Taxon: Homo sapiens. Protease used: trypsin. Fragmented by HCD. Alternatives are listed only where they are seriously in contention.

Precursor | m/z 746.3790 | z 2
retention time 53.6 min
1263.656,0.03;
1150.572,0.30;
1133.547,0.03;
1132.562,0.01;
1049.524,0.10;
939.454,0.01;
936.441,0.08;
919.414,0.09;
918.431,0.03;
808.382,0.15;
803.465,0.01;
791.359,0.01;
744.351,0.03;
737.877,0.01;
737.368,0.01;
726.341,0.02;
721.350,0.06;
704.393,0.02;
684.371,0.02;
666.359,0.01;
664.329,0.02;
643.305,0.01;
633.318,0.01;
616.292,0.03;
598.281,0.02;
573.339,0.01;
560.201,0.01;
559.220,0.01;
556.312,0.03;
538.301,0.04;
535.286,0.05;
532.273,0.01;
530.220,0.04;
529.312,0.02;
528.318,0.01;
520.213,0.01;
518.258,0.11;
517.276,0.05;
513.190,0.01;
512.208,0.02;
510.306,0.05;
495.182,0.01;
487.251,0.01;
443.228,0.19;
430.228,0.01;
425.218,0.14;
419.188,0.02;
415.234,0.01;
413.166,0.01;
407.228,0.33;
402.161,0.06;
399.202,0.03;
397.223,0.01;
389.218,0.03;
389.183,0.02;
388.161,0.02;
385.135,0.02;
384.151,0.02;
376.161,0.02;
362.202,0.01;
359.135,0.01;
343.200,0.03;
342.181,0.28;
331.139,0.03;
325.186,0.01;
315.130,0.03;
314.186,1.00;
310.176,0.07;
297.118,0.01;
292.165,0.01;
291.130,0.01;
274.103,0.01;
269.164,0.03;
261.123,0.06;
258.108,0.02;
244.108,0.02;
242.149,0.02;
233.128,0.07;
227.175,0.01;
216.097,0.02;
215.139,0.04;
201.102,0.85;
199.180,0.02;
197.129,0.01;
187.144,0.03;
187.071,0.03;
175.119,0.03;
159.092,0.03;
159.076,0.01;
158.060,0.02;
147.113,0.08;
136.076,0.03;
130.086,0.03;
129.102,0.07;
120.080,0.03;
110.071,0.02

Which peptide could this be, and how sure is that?
(ac)-WLTIQSGEQPYK
Certainty: secure, 99%
Other candidates: n/a

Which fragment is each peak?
[(147.113, "y1"), (310.176, "y2"), (407.228, "y3"), (535.286, "y4"), (664.329, "y5"), (721.350, "y6"), (808.382, "y7"), (936.441, "y8"), (1049.524, "y9"), (1150.572, "y10"), (1263.656, "y11"), (342.181, "b2"), (443.228, "b3"), (556.312, "b4"), (684.371, "b5"), (129.102, "y1-H2O"), (130.086, "y1-NH3"), (292.165, "y2-H2O"), (389.218, "y3-H2O"), (517.276, "y4-H2O"), (518.258, "y4-NH3"), (791.359, "y7-NH3"), (918.431, "y8-H2O"), (919.414, "y8-NH3"), (1132.562, "y10-H2O"), (1133.547, "y10-NH3"), (425.218, "b3-H2O"), (538.301, "b4-H2O"), (666.359, "b5-H2O"), (939.454, "b8-H2O"), (201.102, "a1"), (314.186, "a2"), (415.234, "a3"), (528.318, "a4"), (737.368, "precursor-H2O^2+"), (159.076, "int GE-CO"), (187.071, "int GE"), (187.144, "int LT-CO"), (197.129, "int LT-H2O"), (215.139, "int LT"), (216.097, "int QS"), (233.128, "int PY-CO"), (242.149, "int IQ"), (258.108, "int EQ"), (261.123, "int PY"), (274.103, "int SGE"), (297.118, "int GEQ-H2O"), (315.130, "int GEQ"), (325.186, "int TIQ-H2O"), (343.200, "int TIQ"), (389.183, "int QPY"), (402.161, "int QSGE"), (430.228, "int TIQS"), (136.076, "imm. Y"), (159.092, "imm. W"), (737.877, "precursor-H2O^2+ isotope")]

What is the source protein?
NADH dehydrogenase [ubiquinone] iron-sulfur protein 5 (NDUFS5, O43920), residues 17 to 28.

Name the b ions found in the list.
b2, b3, b4 and b5.